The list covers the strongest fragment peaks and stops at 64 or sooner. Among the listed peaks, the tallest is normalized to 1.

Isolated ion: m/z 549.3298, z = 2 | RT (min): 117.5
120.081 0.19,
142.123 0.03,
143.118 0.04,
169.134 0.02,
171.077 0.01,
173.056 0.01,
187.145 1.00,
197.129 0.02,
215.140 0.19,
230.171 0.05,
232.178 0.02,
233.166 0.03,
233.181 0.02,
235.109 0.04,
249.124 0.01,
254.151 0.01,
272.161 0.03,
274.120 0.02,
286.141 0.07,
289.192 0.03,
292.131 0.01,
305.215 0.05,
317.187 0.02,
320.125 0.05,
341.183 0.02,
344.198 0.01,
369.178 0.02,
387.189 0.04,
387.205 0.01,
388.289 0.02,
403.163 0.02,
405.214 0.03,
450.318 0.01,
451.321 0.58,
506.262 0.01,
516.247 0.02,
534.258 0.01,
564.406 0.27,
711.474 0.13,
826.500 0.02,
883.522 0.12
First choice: TIGDFLK(tmtpro) (tentative); alternatively TLGDFIK(tmtpro) (tentative)
Measured neutral mass: 1096.645 Da
Peak labels, taking the likeliest candidate: 187.15 a2; 451.32 y1; 564.41 y2; 215.14 b2; 120.08 immonium F; 711.47 y3; 883.52 y5; 286.14 internal-IGD; 320.13 internal-GDF; 305.22 whole tag; 387.19 b4; 272.16 b3; 516.25 b5-H2O; 369.18 b4-H2O; 826.50 y4; 197.13 b2-H2O; 254.15 b3-H2O; 173.06 internal-GD; 534.26 b5; 506.26 a5

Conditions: This one is from Mus musculus. The study asks whether chronic fluoxetine treatment in young adulthood changes the synaptic proteome of the cerebral cortex in the Ts65Dn Down syndrome mouse model compared with euploid littermates. Male trisomic and euploid mice received fluoxetine or water from 28 to 88 days of age (4 per group), and synaptic fractions were compared by multiplexed quantitative proteomics. Sample conditions: strain: Ts65Dn x B6C3F1 offspring; material: cerebral cortex synaptic fraction; extract: Triton-insoluble synaptic fraction. The protease here was trypsin. Mass spectrometer: Orbitrap Fusion.